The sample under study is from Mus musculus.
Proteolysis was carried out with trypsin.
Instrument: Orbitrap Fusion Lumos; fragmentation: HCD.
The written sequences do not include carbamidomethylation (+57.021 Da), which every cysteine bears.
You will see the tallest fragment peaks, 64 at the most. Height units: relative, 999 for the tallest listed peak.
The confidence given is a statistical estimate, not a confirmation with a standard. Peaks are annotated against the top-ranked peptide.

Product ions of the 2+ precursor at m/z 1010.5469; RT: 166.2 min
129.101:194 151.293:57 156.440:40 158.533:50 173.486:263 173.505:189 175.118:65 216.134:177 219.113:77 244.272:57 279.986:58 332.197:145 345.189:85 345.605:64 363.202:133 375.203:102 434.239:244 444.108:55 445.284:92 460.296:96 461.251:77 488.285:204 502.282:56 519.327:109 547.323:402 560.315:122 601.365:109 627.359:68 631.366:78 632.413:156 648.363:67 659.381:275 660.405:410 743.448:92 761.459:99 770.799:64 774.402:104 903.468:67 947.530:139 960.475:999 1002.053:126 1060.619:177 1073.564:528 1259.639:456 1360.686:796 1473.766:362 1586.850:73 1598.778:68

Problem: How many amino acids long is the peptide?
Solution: Length: 18 residues.

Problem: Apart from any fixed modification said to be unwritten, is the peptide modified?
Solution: No, there is none to report.

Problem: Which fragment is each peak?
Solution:
y1: 175.12
y5: 560.32
y6: 659.38
y7: 774.40
y9: 960.48
y10: 1073.56
y11: 1259.64
y12: 1360.69
y13: 1473.77
y14: 1586.85
b2: 216.13
b3: 363.20
b4: 434.24
b5: 547.32
b6: 660.41
b7: 761.46
b8: 947.53
b9: 1060.62
b3-H2O: 345.19
b7-H2O: 743.45
a5: 519.33
a6: 632.41
internal FA: 219.11
internal FAL: 332.20
internal FALI: 445.28

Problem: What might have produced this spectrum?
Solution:
1) SKFALITWIGEDVSGLQR [0.99]